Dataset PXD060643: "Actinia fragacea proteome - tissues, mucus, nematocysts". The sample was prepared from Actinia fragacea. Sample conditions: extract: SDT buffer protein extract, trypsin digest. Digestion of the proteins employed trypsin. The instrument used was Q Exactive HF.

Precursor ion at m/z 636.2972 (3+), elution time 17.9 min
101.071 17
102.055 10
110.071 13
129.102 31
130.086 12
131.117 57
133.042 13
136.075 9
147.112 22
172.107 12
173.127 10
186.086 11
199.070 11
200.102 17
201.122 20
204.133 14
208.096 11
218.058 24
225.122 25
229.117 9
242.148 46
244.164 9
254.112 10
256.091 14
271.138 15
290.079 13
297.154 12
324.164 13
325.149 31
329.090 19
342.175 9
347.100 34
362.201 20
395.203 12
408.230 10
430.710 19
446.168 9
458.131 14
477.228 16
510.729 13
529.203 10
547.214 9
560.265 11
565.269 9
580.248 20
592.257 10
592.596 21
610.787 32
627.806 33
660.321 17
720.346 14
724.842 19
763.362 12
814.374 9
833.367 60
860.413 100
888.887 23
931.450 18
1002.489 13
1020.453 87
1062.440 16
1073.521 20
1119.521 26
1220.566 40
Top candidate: IQGC[+57.0215]EVTVGQDKDDGTGK
P(correct): 99%
Chemical formula: C76H127N23O32S | Monoisotopic mass: 1905.8738 Da | Matched intensity: 49% | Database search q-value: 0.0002 | Source protein: ES1 protein homolog, mitochondrial-like (LOC116292009, A0A6P8HR42) | Protein positions: 169-186 | Neutral mass: 1905.870 Da | Peptide ends: one end was not made by the enzyme
Assignments: 147.112 -> y1, 204.133 -> y2, 362.201 -> y4, 477.228 -> y5, 592.257 -> y6, 720.346 -> y7, 1020.453 -> y10, 510.729 -> y10^2, 1119.521 -> y11, 560.265 -> y11^2, 1220.566 -> y12, 610.787 -> y12^2, 660.321 -> y13^2, 724.842 -> y14^2, 833.367 -> y16^2, 242.148 -> b2, 129.102 -> y1-H2O, 130.086 -> y1-NH3, 888.887 -> y17-NH3^2, 225.122 -> b2-NH3, 329.090 -> int(GC[+57.0215]E-H2O), 347.100 -> int(GC[+57.0215]E), 446.168 -> int(GC[+57.0215]EV), 101.071 -> immonium Q, 102.055 -> immonium E, 133.042 -> immonium C(cam)